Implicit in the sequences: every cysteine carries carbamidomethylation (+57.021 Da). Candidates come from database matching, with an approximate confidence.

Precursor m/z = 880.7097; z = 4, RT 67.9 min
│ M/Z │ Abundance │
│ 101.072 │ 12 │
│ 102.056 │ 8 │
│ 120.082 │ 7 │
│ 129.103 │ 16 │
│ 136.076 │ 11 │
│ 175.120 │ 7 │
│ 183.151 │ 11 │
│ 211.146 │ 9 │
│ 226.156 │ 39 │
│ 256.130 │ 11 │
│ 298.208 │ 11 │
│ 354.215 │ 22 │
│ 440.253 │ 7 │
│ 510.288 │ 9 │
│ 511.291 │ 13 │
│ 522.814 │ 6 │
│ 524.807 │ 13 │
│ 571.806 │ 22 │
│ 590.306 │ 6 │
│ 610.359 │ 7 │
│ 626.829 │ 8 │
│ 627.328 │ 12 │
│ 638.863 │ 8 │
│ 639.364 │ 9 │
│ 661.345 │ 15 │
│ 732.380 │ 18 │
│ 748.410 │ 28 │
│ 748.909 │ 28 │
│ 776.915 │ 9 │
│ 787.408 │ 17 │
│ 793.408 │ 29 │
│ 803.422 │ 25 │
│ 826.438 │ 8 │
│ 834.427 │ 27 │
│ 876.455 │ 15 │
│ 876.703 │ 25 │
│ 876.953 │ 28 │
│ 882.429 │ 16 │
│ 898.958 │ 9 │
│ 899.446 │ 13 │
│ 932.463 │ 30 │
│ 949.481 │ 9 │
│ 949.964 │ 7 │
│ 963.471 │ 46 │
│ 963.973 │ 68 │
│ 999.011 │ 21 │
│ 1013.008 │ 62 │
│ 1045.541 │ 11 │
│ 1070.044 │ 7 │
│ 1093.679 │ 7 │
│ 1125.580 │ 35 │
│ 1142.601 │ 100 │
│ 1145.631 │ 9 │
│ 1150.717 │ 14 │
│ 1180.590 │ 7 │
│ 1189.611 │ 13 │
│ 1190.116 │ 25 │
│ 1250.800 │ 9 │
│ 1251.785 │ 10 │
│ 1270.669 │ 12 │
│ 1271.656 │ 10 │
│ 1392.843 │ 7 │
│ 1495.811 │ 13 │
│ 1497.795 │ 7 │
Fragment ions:
1142.601,y10+
963.973,b16++ isotope
1013.008,b17++
963.471,b16++
226.156,internal PK
1125.580,b19++
932.463,y8+
793.408,b20+++
876.953,prec-NH3++++ 2nd isotope
748.909,y13++ isotope
748.410,y13++
834.427,b14++
803.422,y7+
876.703,prec-NH3++++ isotope
1190.116,b20++ isotope
571.806,y10++
354.215,internal PKQ
732.380,y6+
661.345,y5+
876.455,prec-NH3++++
1189.611,b20++
1495.811,y13+
627.328,y11-H2O++ isotope
1270.669,y11+
101.072,imm(Q)
183.151,internal PL-CO
1045.541,y9+
776.915,b13++
898.958,b15++
1145.631,b10-NH3+
639.364,b11++ isotope
211.146,internal PL
626.829,y11-H2O++
638.863,b11++
102.056,imm(E)
120.082,imm(F)
175.120,y1+
590.306,y4+
ID: ARRPHNAIFVNFEDEEVPKQPLEAAAQTWR
ID confidence: secure, 99%
Modified residues: none
Explained intensity: 76%
Cleavages seen: 15 of 29
Protein match: General transcription factor 3C polypeptide 5 (GTF3C5, Q9Y5Q8)
Residues: 210-239
Protein's organism: Homo sapiens
Order taken from the database: A1-N11, F12-E13, P18-K19, Q27-W29

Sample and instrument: Sample from Homo sapiens. Experimental condition: extract: whole proteome; method: triplex SILAC (light/medium/heavy), basic reversed-phase fractionation, Q Exactive; silac mix: light DMSO, medium lenalidomide 1 uM, heavy lenalidomide 10 uM; fraction: 16. Cleavage enzyme: trypsin. Ions fragmented via HCD.